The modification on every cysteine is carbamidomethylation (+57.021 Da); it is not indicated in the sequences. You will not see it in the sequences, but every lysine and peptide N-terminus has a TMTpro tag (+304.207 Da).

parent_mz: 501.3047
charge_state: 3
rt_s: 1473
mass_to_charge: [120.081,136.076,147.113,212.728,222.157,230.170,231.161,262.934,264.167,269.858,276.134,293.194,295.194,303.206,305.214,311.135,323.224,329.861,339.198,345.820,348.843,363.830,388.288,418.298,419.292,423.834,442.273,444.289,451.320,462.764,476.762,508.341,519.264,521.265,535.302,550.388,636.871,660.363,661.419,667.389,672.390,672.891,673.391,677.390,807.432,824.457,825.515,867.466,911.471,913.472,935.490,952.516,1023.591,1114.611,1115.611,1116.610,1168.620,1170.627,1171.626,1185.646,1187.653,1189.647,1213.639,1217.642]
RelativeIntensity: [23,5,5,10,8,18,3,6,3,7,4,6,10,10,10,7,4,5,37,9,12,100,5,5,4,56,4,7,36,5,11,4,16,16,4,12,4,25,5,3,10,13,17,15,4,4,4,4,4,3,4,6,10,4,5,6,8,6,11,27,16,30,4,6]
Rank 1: RTDFQVK
Probability: 0.98
Modifications: only the fixed ones
Calculated monoisotopic mass: 1500.8910 Da
Explained intensity: 27%
Bonds covered: 5 of 6
Protein: Numb-like protein (Numbl, A1L1I3)
Protein's organism: Rattus norvegicus
Neutral mass: 1500.892 Da
Fragment assignments:
ion	m/z
F immonium	120.081
b1++	231.161
whole tag	305.214
b3++	339.198
y1+	451.320
b5++	476.762
y2+	550.388
b3-NH3+	660.363
y3-NH3+	661.419
b3+	677.390
b4-NH3+	807.432
b4+	824.457
y4+	825.515
b5-NH3+	935.490
b5+	952.516

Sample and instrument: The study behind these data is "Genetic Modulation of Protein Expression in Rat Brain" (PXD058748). Derived from Rattus norvegicus. Experimental condition: material: whole brain. The enzyme used for digestion was trypsin. The instrument was Orbitrap Fusion, and the fragmentation method was HCD.